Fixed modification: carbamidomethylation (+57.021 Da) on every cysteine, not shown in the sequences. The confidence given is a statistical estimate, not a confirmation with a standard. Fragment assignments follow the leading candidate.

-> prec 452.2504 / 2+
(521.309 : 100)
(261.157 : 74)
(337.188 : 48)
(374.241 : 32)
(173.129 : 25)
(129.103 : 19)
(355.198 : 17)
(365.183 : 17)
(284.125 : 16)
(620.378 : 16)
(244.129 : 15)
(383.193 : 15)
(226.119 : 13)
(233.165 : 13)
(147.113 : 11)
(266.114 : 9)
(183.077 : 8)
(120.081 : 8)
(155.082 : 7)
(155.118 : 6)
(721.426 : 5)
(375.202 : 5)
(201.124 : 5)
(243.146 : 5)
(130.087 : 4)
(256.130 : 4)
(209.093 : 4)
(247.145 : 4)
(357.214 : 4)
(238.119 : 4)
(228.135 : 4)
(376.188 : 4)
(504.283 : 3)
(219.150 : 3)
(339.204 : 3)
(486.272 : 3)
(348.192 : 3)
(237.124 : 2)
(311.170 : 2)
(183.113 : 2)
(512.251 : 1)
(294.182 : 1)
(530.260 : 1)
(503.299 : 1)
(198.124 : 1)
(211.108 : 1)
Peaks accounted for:
147.113,y1 +K
261.157,y2 +N
374.241,y3 +L
521.309,y4 +F
620.378,y5 +V
721.426,y6 +T
183.077,b2 +(pyro)-QA
284.125,b3 +T
383.193,b4 +V
530.260,b5 +F
129.103,y1-H2O
130.087,y1-NH3
243.146,y2-H2O
244.129,y2-NH3
357.214,y3-NH3
503.299,y4-H2O
504.283,y4-NH3
266.114,b3-H2O
365.183,b4-H2O
512.251,b5-H2O
155.082,a2
256.130,a3
355.198,a4
173.129,internal-TV-CO
183.113,internal-TV-H2O
201.124,internal-TV
219.150,internal-VF-CO
228.135,internal-LN
247.145,internal-VF
348.192,internal-TVF
375.202,internal-FLN
120.081,Imm-F
Best match: (pyro)-QATVFLNK [high]
Modifications: cyclisation to pyroglutamate on the N-terminus | Monoisotopic mass: 902.4862 Da | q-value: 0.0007 | Measured neutral mass: 902.486 Da | Residues whose order the peaks leave open: Q1-A2

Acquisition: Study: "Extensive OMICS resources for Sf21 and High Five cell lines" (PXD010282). The study covers Spodoptera frugiperda and Trichoplusia ni. The digestion used trypsin. Where isotope peaks gave a fragment's charge, it was converted to its singly charged m/z.